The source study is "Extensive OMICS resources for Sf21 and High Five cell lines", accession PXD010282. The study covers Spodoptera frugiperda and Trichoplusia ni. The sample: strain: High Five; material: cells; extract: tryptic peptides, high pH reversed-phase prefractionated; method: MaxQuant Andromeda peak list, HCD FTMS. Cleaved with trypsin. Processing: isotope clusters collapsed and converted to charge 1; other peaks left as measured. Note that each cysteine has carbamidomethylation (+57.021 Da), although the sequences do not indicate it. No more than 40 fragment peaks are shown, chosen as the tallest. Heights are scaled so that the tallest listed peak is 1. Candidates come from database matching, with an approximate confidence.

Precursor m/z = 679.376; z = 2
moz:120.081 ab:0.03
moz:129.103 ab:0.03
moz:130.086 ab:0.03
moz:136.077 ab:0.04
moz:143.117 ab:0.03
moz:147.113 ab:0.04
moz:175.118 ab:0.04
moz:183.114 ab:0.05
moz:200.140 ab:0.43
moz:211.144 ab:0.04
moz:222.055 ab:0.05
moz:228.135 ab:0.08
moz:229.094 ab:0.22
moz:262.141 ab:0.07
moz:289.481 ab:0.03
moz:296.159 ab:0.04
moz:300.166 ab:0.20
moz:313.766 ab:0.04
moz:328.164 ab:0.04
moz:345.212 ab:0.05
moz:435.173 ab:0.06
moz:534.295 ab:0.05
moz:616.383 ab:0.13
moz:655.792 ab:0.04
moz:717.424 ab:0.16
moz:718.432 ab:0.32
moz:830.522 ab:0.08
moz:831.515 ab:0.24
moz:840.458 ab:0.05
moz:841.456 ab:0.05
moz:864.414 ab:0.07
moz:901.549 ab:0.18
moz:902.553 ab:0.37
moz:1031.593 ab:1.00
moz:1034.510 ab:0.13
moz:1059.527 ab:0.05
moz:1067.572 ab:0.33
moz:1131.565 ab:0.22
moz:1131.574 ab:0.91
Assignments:
* 175.118 = y1
* 616.383 = y6
* 717.424 = y7
* 830.522 = y8
* 901.549 = y9
* 229.094 = b3
* 328.164 = b4
* 300.166 = a4
Putative IDs:
1. GGNVEALTSALVAR (prob. 90%)
PTMs: none
Formula: C57H100N18O20
Species: Trichoplusia ni
Measured neutral mass: 1356.737 Da